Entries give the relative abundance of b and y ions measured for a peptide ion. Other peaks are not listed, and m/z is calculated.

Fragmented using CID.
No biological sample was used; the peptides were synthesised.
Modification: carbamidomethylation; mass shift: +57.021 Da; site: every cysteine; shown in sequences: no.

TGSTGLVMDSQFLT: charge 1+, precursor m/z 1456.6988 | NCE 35
(508.277,2) y4+
(517.262,18) b6+
(616.330,65) b7+
(747.371,72) b8+
(841.376,111) y7+
(862.398,210) b9+
(940.444,81) y8+
(949.430,81) b10+
(1053.529,8) y9+
(1077.488,210) b11+
(1110.550,20) y10+
(1211.598,63) y11+
(1224.557,544) b12+
(1298.630,61) y12+
(1337.641,999) b13+
(1355.651,4) y13+

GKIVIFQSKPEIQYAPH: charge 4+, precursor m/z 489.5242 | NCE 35
(156.077,45) y1+
(162.587,5) y3++
(186.124,21) b2+
(244.119,44) y4++
(253.130,377) y2+
(256.184,24) b5++
(299.208,126) b3+
(308.148,96) y5++
(324.167,89) y3+
(329.718,181) b6++
(364.690,12) y6++
(366.894,1) b10+++
(390.536,10) y10+++
(393.747,227) b7++
(398.276,163) b4+
(409.908,19) b11+++
(429.211,14) y7++
(433.223,112) y11+++
(437.263,13) b8++
(447.603,113) b12+++
(482.245,207) y12+++
(490.289,3) b13+++
(501.311,7) b9++
(511.360,295) b5+
(519.940,125) y13+++
(541.785,91) y9++
(544.643,86) b14+++
(549.837,7) b10++
(552.963,53) y14+++
(568.322,13) b15+++
(585.301,999) y10++
(590.658,59) y15+++
(600.673,58) b16+++
(614.358,381) b11++
(615.289,186) y5+
(633.356,26) y16+++
(649.330,443) y11++
(658.429,87) b6+
(670.900,496) b12++
(722.865,55) y12++
(728.373,10) y6+
(734.930,168) b13++
(779.407,5) y13++
(786.487,21) b7+
(816.461,4) b14++
(851.980,5) b15++
(857.415,2) y7+
(873.519,10) b8+
(954.468,6) y8+
(1001.614,3) b9+

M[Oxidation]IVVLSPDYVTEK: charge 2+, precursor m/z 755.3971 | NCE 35
(261.127,149) b2+
(276.155,6) y2+
(360.195,406) b3+
(377.203,57) y3+
(426.211,15) y7++
(459.264,314) b4+
(476.271,32) y4+
(526.269,3) y9++
(572.348,527) b5+
(625.337,26) y11++
(639.335,32) y5+
(659.380,214) b6+
(851.415,455) y7+
(871.459,7) b8+
(938.447,999) y8+
(1034.523,30) b9+
(1051.531,616) y9+
(1133.591,59) b10+
(1150.599,580) y10+
(1234.639,16) b11+
(1249.667,333) y11+
(1362.751,4) y12+
(1363.681,18) b12+

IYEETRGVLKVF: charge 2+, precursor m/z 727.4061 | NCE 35
(265.155,24) y2+
(277.155,26) b2+
(393.250,37) y3+
(406.197,9) b3+
(425.209,1) b7++
(474.743,8) b8++
(506.334,41) y4+
(524.811,14) y9++
(531.285,9) b9++
(535.240,10) b4+
(589.332,45) y10++
(595.332,60) b10++
(605.402,3) y5+
(636.288,395) b5+
(644.867,999) b11++
(662.424,11) y6+
(670.864,48) y11++
(792.389,29) b6+
(818.525,9) y7+
(849.410,9) b7+
(919.572,37) y8+
(948.479,192) b8+
(1048.615,20) y9+
(1061.563,342) b9+
(1177.658,41) y10+
(1189.658,110) b10+
(1288.726,2) b11+
(1340.721,2) y11+

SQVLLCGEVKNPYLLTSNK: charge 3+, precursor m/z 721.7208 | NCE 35
(216.098,48) b2+
(225.121,1) y4++
(261.156,10) y2+
(315.166,68) b3+
(348.188,17) y3+
(419.737,1) y7++
(428.250,43) b4+
(449.235,68) y4+
(468.263,101) y8++
(525.285,25) y9++
(541.334,64) b5+
(557.800,15) b10++
(562.320,75) y5+
(589.332,58) y10++
(614.821,78) b11++
(638.867,44) y11++
(663.348,15) b12++
(675.404,72) y6+
(701.365,38) b6+
(703.388,44) y12++
(731.899,57) y13++
(744.879,40) b13++
(758.387,15) b7+
(801.421,57) b14++
(811.914,208) y14++
(838.467,35) y7+
(857.963,70) b15++
(868.456,318) y15++
(887.429,31) b8+
(924.998,586) y16++
(935.520,144) y8+
(952.003,10) b17++
(974.532,999) y17++
(986.498,63) b9+
(1009.025,11) b18++
(1038.562,2) y18++
(1049.563,54) y9+
(1114.593,33) b10+
(1177.658,3) y10+
(1228.635,34) b11+
(1325.688,1) b12+
(1488.752,1) b13+
(1601.836,1) b14+

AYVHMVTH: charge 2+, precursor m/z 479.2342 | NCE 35
(156.077,297) y1+
(235.108,529) b2+
(236.121,48) b4++
(244.120,4) y4++
(257.124,176) y2+
(301.641,2) b5++
(312.650,515) y5++
(334.176,87) b3+
(351.176,10) b6++
(356.193,149) y3+
(362.184,999) y6++
(401.699,12) b7++
(443.716,332) y7++
(471.235,152) b4+
(487.233,347) y4+
(602.276,138) b5+
(624.292,939) y5+
(701.344,171) b6+
(723.361,409) y6+
(802.392,298) b7+
(886.424,7) y7+

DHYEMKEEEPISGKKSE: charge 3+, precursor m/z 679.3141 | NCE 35
(235.092,132) y2+
(246.145,18) y4++
(253.093,207) b2+
(273.103,27) b4++
(318.172,26) y6++
(363.187,55) y3+
(416.156,89) b3+
(423.240,284) y8++
(467.192,221) b7++
(487.761,100) y9++
(491.282,108) y4+
(531.714,205) b8++
(545.199,112) b4+
(548.304,183) y5+
(552.283,64) y10++
(596.235,485) b9++
(616.804,43) y11++
(635.336,514) y6+
(644.761,62) b10++
(676.240,1) b5+
(680.851,7) y12++
(701.303,97) b11++
(744.819,93) b12++
(746.372,175) y13++
(748.420,106) y7+
(773.330,39) b13++
(804.334,35) b6+
(810.893,195) y14++
(837.377,77) b14++
(845.473,413) y8+
(892.425,999) y15++
(901.425,146) b15++
(933.377,28) b7+
(944.941,63) b16++
(974.515,55) y9+
(1062.420,72) b8+
(1103.558,28) y10+
(1191.462,166) b9+
(1232.600,14) y11+
(1288.515,1) b10+
(1360.695,2) y12+
(1401.599,11) b11+
(1491.736,1) y13+
(1545.653,2) b13+